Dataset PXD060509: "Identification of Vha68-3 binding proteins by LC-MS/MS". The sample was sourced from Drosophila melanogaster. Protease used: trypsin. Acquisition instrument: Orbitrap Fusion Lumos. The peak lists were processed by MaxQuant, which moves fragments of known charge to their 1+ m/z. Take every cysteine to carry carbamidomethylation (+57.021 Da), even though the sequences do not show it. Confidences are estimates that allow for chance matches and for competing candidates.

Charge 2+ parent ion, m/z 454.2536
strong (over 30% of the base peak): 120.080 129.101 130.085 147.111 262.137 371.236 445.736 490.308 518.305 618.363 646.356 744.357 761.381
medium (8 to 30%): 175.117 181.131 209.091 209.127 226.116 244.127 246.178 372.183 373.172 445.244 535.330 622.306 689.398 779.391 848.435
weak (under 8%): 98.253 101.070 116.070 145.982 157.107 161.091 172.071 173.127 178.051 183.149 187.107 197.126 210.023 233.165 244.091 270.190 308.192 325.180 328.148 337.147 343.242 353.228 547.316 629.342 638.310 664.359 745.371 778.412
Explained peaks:
| m/z | ion |
|---|---|
| 101.070 | Q immonium |
| 120.080 | F immonium |
| 129.101 | y1-H2O |
| 130.085 | y1-NH3 |
| 147.111 | y1 |
| 244.091 | internal-QD |
| 244.127 | y2-H2O |
| 262.137 | y2 |
| 270.190 | b2 |
| 343.242 | a3 |
| 353.228 | b3-H2O |
| 371.236 | b3 |
| 372.183 | y3-H2O |
| 373.172 | y3-NH3 |
| 445.244 | precursor-H2O^2 |
| 445.736 | precursor-NH3^2 |
| 490.308 | a4 |
| 518.305 | b4 |
| 618.363 | a5 |
| 629.342 | b5-NH3 |
| 638.310 | y5 |
| 646.356 | b5 |
| 744.357 | b6-NH3 |
| 761.381 | b6 |
Best hit: RLTFQDK [good, 90%]
Share of listed intensity explained: 70%
Bond coverage: 5 of 6